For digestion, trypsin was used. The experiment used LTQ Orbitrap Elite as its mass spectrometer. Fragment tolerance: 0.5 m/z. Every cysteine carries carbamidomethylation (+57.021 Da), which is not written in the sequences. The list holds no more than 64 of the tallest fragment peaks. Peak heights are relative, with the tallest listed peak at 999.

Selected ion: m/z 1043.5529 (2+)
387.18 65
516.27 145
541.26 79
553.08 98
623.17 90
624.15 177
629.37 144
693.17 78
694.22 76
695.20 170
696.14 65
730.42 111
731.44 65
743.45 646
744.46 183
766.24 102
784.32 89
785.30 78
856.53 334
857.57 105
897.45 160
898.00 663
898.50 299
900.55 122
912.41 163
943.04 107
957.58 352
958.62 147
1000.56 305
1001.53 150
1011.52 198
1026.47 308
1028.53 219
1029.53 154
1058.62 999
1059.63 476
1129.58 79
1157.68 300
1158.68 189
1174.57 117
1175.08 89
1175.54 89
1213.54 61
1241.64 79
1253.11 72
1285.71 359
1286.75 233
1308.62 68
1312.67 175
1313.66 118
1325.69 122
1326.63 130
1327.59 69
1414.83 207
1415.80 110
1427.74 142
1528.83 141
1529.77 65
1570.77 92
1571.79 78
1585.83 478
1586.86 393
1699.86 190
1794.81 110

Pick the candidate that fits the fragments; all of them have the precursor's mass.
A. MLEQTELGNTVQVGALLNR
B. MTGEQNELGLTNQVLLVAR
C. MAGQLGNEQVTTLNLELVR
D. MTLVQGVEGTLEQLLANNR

Candidate C. Matched b and y ions: 3 for A, 3 for B, 16 for C and 2 for D.

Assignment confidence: 0.99
Peak identities:
387.18: y3
516.27: y4
629.37: y5
743.45: y6
856.53: y7
957.58: y8
1058.62: y9
1157.68: y10
1285.71: y11
1414.83: y12
1528.83: y13
1585.83: y14
1028.53: b10
1129.58: b11
1570.77: b15
1699.86: b16
541.26: b6-NH3
784.32: b8-NH3
912.41: b9-NH3
1011.52: b10-NH3
1213.54: b12-NH3
1325.69: b13-H2O
1326.63: b13-NH3
1794.81: b17-H2O
744.46: y6 13C
857.57: y7 13C
958.62: y8 13C
1029.53: b10 13C
1059.63: y9 13C
1158.68: y10 13C
1286.75: y11 13C
1327.59: b13-NH3 13C
1415.80: y12 13C
1529.77: y13 13C
1571.79: b15 13C
1586.86: y14 13C